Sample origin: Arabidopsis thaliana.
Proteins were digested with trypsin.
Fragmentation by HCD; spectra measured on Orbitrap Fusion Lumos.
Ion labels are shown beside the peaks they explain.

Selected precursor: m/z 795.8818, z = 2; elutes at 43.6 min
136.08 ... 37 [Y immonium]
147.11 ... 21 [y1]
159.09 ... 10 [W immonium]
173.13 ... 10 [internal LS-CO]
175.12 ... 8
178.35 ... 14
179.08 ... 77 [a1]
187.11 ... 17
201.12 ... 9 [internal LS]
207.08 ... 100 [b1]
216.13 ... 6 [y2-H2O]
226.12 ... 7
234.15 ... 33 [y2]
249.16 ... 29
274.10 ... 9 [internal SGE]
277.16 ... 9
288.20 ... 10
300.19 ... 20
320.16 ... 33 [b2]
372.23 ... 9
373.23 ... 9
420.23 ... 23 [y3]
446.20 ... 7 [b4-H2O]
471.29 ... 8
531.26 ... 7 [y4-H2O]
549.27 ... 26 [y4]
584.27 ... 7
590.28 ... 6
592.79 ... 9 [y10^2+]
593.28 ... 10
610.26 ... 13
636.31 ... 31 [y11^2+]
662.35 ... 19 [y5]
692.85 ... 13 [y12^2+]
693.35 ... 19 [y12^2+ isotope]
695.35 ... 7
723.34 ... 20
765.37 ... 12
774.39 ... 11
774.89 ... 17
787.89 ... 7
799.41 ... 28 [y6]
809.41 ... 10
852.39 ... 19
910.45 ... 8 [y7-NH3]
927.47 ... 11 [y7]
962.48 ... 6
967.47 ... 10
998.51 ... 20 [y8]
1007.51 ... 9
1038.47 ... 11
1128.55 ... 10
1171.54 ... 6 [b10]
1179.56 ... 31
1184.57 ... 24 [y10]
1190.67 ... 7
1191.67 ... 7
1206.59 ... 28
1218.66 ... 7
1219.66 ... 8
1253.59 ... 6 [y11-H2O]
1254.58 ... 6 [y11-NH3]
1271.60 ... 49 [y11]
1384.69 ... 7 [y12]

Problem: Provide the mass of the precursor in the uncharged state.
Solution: First m/z − 1.00728, then × 2: 1589.749 Da.

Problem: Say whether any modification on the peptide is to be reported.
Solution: Yes, it is modified: carbamylation on the N-terminus.

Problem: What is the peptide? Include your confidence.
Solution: (+43.01)-YLSGEAQHIEWSK [0.85]

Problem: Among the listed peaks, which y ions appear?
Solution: y1, y2, y3, y4, y5, y6, y7, y8, y10, y11 and y12.

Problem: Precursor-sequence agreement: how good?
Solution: The calculated m/z is 795.8810, so the error is +1.0 ppm.